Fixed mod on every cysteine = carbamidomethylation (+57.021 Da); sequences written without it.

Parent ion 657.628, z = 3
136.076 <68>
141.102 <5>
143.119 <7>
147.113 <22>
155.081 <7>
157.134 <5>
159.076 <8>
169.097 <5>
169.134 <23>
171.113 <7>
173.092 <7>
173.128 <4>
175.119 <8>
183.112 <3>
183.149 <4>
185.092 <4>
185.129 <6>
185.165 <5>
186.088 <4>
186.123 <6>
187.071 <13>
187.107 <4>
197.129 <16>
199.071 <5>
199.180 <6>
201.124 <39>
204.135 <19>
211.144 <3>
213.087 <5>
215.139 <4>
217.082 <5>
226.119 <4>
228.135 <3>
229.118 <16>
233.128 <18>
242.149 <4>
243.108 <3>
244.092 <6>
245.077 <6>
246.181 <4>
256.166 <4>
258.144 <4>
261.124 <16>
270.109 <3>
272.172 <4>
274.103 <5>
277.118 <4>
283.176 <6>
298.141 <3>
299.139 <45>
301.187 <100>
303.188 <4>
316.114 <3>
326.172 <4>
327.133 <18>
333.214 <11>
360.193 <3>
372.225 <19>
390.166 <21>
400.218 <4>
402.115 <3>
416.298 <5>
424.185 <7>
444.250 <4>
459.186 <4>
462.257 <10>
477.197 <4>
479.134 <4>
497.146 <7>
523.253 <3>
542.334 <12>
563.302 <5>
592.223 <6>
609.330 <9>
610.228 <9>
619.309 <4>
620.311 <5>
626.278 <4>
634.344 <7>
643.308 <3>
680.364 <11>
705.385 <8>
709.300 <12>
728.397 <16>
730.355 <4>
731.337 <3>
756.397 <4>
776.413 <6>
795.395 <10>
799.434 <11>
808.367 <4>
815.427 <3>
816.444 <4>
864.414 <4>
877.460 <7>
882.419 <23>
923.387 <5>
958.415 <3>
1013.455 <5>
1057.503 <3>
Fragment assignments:
* 147.113 = y1 +K
* 246.181 = y2 +V
* 333.214 = y3 +S
* 462.257 = y4 +E
* 609.330 = y5 +F
* 680.364 = y6 +A
* 795.395 = y7 +D
* 882.419 = y8 +S
* 1013.455 = y9 +M
* 229.118 = b2 +DL
* 643.308 = b6
* 958.415 = b9 +GEE
* 444.250 = y4-H2O
* 864.414 = y8-H2O
* 626.278 = b6-NH3
* 201.124 = a2
Putative peptide: DLANQTGEEMSDAFESVK
ID confidence: 0.99
Formula: C81H127N21O34S | Explained intensity: 19% | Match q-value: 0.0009 | Protein: Plant Late Embryo Abundant (LEA) related (lea-1, H2FLL1) | Taxon: Caenorhabditis elegans | Observed mass: 1969.862 Da
Probably mixed in: YYPVPYESGLAGEGLAPGK (3+, m/z 656.67): y2 204.135, y3 301.187, b2 327.133, y4 372.225, b3 424.185, b4 523.253, y6 542.334, b5 620.311, y8 728.397, y9 799.434

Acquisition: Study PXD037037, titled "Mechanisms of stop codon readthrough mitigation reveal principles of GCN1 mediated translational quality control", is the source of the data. The study covers Caenorhabditis elegans and Homo sapiens. Digestion of the proteins employed trypsin. MS/MS on Q Exactive HF, fragmentation by HCD.